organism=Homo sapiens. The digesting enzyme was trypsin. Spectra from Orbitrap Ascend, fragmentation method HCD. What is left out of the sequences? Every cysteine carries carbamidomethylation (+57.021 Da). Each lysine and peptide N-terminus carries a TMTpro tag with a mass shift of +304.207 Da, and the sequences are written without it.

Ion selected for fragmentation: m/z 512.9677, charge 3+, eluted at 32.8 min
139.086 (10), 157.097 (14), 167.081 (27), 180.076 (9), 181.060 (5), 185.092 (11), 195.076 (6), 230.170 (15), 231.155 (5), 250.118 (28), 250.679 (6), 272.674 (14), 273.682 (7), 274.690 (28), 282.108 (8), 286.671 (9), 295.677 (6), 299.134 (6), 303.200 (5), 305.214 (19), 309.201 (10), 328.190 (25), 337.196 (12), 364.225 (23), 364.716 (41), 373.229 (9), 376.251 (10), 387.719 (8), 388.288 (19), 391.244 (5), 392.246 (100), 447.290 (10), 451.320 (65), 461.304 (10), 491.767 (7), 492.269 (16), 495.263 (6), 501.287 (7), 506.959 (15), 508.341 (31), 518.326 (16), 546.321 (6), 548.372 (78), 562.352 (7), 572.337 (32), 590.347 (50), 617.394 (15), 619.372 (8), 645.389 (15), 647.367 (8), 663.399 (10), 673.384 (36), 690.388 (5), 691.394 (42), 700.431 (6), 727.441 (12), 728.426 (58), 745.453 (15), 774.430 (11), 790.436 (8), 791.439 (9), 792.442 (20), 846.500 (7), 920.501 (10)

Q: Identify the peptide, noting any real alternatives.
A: SPTTTQS[Dehydrated]PK (0.90)

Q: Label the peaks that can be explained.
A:
m/z 139.086: internal S[Dehydrated]P-CO
m/z 167.081: internal S[Dehydrated]P
m/z 274.690: y2++
m/z 299.134: internal TQS[Dehydrated]
m/z 305.214: cleaved tag
m/z 309.201: y3++
m/z 364.225: y4-H2O++
m/z 364.716: y4-NH3++
m/z 373.229: y4++
m/z 392.246: b1+
m/z 451.320: y1+
m/z 461.304: a2+
m/z 506.959: precursor-H2O+++
m/z 548.372: y2+
m/z 562.352: a3+
m/z 572.337: b3-H2O+
m/z 590.347: b3+
m/z 617.394: y3+
m/z 663.399: a4+
m/z 673.384: b4-H2O+
m/z 691.394: b4+
m/z 727.441: y4-H2O+
m/z 728.426: y4-NH3+
m/z 745.453: y4+
m/z 774.430: b5-H2O+
m/z 792.442: b5+
m/z 846.500: y5+
m/z 920.501: b6+

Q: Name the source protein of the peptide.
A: E3 ubiquitin-protein ligase TRIP12 (TRIP12, Q14669), residues 1030 to 1038.

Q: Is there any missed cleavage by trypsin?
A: It has none.

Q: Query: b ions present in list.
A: b1, b3, b4, b5 and b6.